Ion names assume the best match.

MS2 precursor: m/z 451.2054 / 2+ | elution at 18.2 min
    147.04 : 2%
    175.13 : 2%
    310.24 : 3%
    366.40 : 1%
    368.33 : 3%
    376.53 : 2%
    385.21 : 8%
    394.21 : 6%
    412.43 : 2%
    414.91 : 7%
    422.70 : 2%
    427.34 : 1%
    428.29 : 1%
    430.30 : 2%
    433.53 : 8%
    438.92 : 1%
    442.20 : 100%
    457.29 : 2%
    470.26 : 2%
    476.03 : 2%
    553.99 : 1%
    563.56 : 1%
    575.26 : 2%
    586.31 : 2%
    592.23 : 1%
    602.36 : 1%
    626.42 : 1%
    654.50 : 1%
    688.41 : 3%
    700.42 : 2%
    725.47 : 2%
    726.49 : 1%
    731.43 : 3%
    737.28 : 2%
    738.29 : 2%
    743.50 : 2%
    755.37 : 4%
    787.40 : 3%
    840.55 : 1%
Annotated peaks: 310.24 = y2 | 385.21 = y6-18^2+ | 394.21 = y6^2+ | 442.20 = p-18^2+ | 457.29 = y3 | 586.31 = y4 | 700.42 = y5 | 737.28 = b7-18 | 755.37 = b7 | 787.40 = y6
Putative peptide: GGSNEFYK
Match confidence: 99%
PTMs: none
Intensity explained: 69%

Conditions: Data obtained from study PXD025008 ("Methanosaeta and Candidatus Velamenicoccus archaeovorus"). Sample conditions: run type: fraction series; organism: Methanosaeta and Candidatus Velamenicoccus archaeovorus (enrichment culture); material: cells; medium: methanogenic medium with limonene as carbon source; extract: 10 000 S pellet (10kS cells); fraction: gel slice 01. The proteins had been digested by trypsin. For these measurements the instrument was LTQ Orbitrap Velos and fragmentation was done by CID. Expect fragment mass errors of up to 0.5 m/z.